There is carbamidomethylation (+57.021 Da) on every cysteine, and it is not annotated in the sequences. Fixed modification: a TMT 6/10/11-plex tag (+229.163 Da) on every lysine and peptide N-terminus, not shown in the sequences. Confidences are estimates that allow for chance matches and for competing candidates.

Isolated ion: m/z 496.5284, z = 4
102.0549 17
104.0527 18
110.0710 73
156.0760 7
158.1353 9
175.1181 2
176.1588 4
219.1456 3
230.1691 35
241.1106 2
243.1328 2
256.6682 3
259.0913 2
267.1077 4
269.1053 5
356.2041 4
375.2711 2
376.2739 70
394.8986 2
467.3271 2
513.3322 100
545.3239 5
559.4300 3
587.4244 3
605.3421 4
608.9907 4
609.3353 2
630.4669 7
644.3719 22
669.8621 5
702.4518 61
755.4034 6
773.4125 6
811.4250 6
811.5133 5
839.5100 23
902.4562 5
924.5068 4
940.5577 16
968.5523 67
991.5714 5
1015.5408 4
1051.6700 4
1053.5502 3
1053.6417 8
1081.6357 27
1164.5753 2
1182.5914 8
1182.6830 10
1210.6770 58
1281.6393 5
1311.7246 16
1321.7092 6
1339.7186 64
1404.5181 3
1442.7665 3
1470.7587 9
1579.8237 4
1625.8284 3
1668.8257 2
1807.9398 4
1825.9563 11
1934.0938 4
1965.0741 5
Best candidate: KDHELEEMHK - 99%
Chemical formula: C78[13C]12H146N19[15N]3O25S; Theoretical neutral mass: 1982.0864 Da; Mass error: -1.0 ppm; Share of listed intensity explained: 85%; Cleavages seen: 9 of 9; Protein: Tropomyosin (NEMVEDRAFT_v1g210012, A7SC63); Species: Nematostella vectensis; Measured neutral mass: 1982.084 Da; Residues the ladder does not order: none
Assigned peaks:
m/z 513.3322: y2
m/z 110.0710: imm. H
m/z 376.2739: y1
m/z 968.5523: b4
m/z 1339.7186: b7
m/z 702.4518: b2
m/z 1210.6770: b6
m/z 230.1691: tag ion
m/z 1081.6357: b5
m/z 839.5100: b3
m/z 644.3719: y3
m/z 104.0527: imm. M
m/z 102.0549: imm. E
m/z 1311.7246: a7
m/z 940.5577: a4
m/z 1182.6830: a6
m/z 1470.7587: b8
m/z 1053.6417: a5
m/z 773.4125: y4
m/z 755.4034: y4-H2O
m/z 1321.7092: b7-H2O
m/z 811.5133: a3
m/z 902.4562: y5
m/z 269.1053: int. MH
m/z 1281.6393: y8
m/z 267.1077: int. HE
m/z 1015.5408: y6
m/z 587.4244: b1
m/z 559.4300: a1
m/z 1442.7665: a8
m/z 243.1328: int. EL
m/z 241.1106: int. MH-CO
m/z 259.0913: int. EE

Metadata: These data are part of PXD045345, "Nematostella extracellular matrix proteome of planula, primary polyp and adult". Species sampled: Nematostella vectensis. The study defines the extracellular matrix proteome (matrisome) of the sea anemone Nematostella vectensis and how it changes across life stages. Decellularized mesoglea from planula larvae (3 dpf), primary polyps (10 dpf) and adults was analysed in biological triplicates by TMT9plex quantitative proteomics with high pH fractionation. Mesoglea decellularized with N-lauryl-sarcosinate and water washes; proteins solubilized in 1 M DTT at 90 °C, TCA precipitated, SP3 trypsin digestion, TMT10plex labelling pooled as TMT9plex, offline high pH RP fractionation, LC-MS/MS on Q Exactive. Sample conditions: material: decellularized mesoglea (extracellular matrix). Digestion: trypsin. MS instrument: Q Exactive.